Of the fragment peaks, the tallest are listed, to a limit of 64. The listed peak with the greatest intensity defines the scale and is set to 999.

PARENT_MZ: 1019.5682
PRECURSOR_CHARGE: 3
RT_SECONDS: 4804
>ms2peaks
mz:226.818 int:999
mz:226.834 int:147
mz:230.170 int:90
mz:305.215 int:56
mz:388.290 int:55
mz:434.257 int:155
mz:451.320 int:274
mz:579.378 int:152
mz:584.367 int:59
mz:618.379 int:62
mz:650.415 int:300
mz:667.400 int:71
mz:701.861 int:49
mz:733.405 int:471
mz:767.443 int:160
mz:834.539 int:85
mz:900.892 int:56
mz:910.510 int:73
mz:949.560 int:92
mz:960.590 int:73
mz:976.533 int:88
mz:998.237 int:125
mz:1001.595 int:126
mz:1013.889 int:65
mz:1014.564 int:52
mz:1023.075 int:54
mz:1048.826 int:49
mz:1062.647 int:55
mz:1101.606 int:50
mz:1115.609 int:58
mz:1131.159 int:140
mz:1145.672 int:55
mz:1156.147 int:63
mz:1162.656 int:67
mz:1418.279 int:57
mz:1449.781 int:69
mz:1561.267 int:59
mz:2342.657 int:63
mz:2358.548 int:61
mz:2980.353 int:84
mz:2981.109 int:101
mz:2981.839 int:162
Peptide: [TMTpro]-EIADPAK[TMTpro]AEQWM[Oxidation]LDALAQK[TMTpro]
ID confidence: 0.50
Not ruled out: [TMTpro]-EIADPAK[TMTpro]AEQWM[Oxidation]IDALAQK[TMTpro] (prob. 0.50)
Assigned peaks under the best match: y1 at 451.320, y2 at 579.378, y3 at 650.415, y5 at 834.539, y6 at 949.560, y7 at 1062.647, y15++ at 1162.656, b1 at 434.257, b3 at 618.379, b4 at 733.405, b7++ at 667.400, b9++ at 767.443, precursor-CH4SO+++ at 998.237, precursor-NH3+++ at 1013.889, cleaved tag at 305.215

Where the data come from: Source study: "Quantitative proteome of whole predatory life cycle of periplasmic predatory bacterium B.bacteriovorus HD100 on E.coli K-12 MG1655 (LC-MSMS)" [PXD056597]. Sample: Bdellovibrio bacteriovorus HD100. Recorded for this sample: strain: HD100 and K-12 MG1655; material: cell pellet; genotype: wild type; medium: Ca/HEPES buffer. The digestion used trypsin. The instrument in this experiment was Orbitrap Fusion Lumos.